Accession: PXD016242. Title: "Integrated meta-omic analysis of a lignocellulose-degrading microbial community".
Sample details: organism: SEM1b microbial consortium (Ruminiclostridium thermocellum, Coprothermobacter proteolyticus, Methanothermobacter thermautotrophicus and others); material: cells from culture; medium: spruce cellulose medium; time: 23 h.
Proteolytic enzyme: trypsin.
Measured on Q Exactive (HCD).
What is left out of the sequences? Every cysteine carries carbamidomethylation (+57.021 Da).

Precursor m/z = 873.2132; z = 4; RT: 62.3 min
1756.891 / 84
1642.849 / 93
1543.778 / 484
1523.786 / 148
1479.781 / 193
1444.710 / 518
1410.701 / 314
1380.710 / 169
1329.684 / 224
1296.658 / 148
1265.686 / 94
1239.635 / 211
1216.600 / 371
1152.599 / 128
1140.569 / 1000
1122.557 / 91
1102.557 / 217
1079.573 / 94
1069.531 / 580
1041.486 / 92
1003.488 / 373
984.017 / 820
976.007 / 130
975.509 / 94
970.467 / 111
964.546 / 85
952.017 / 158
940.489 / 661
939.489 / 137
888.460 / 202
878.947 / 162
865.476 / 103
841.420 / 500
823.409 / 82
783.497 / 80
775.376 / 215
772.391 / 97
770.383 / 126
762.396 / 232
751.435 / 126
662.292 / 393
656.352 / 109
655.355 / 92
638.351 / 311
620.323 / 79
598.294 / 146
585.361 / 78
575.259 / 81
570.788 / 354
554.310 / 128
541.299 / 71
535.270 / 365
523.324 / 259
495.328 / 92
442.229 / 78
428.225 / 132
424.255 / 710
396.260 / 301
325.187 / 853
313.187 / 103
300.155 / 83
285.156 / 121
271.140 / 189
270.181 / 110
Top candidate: GVIFHTDAVQ[Deamidated]AVGNIPINVVDLNVDLLSM[Oxidation]SGHK
How sure: 99%
PTMs: deamidation on Q10 and oxidation on M29 | Calculated monoisotopic mass: 3488.7974 Da | Error: +7.5 ppm | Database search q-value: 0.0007 | Source protein: Cysteine desulfurase IscS (iscS, A3DDC6) | Position in protein: 173-205 | Measured neutral mass: 3488.824 Da | Order taken from the database: G1-I3, F4-H5, P16-I17, S30-K33
Ion assignments:
b3 270.181
int VGN 271.140
int GNI 285.156
int AVQ[Deamidated] 300.155
int NVV 313.187
int NIP 325.187
int PINV 424.255
y4 428.225
int VDLN 442.229
int PINVV 523.324
b10 2+ 535.270
b5 554.310
b11 2+ 570.788
y5 575.259
y6-CH4SO 598.294
b12 2+ 620.323
int PINVVD 638.351
b6 655.355
y18 3+ 656.352
y6 662.292
b15 2+ 762.396
b7 770.383
y14 2+ 772.391
y7 775.376
b8-H2O 823.409
b8 841.420
y16 2+ 878.947
y8 888.460
y9-CH4SO 939.489
b9 940.489
y18-CH4SO 2+ 952.017
y18-NH3 2+ 975.509
y18-NH3 2+ iso1 976.007
y18 2+ 984.017
y9 1003.488
b10 1069.531
y10 1102.557
b11-H2O 1122.557
b11 1140.569
y11-CH4SO 1152.599
y11 1216.600
b12 1239.635
y12-CH4SO 1265.686
b13 1296.658
y12 1329.684
y13-CH4SO 1380.710
b14 1410.701
y13 1444.710
y14-CH4SO 1479.781
b15 1523.786
y14 1543.778
y15 1642.849
y16 1756.891